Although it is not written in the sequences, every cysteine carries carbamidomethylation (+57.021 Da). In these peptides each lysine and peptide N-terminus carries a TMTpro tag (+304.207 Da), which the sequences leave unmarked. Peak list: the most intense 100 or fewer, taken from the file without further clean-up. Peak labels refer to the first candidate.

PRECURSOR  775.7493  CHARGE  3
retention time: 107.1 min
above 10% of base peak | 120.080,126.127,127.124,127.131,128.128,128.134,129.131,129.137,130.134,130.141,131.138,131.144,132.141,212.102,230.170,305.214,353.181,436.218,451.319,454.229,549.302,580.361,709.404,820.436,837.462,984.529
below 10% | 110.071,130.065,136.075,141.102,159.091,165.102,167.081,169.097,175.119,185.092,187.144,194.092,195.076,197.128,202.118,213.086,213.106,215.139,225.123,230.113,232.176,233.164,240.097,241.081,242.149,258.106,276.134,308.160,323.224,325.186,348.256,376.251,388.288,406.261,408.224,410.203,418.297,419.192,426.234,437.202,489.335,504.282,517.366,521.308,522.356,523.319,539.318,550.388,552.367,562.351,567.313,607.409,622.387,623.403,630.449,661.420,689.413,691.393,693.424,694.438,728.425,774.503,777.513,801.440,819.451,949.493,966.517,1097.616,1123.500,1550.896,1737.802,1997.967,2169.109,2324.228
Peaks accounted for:
  451.319 y(1)
  522.356 y(2)
  376.251 b(1)
  489.335 b(2)
  689.413 b(4)
  348.256 a(1)
  661.420 a(4)
  120.080 immonium F
  159.091 immonium W
  305.214 cleaved tag
  126.127 tag reporter
  127.124 tag reporter
  127.131 tag reporter
  128.128 tag reporter
  128.134 tag reporter
  129.131 tag reporter
  129.137 tag reporter
  130.134 tag reporter
  130.141 tag reporter
  131.138 tag reporter
  131.144 tag reporter
  132.141 tag reporter
Rank 1: ALAESWNAAFLESSAK with a sodium ion in place of a proton (+21.982 Da) (unlocalised), 0.30
Precursor neutral mass: 2324.226 Da

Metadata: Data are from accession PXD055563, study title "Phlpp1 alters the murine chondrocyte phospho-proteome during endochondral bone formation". The sample is from Mus musculus. Enzymatic digestion was performed using trypsin. Measurements were performed with Orbitrap Fusion Lumos as the instrument.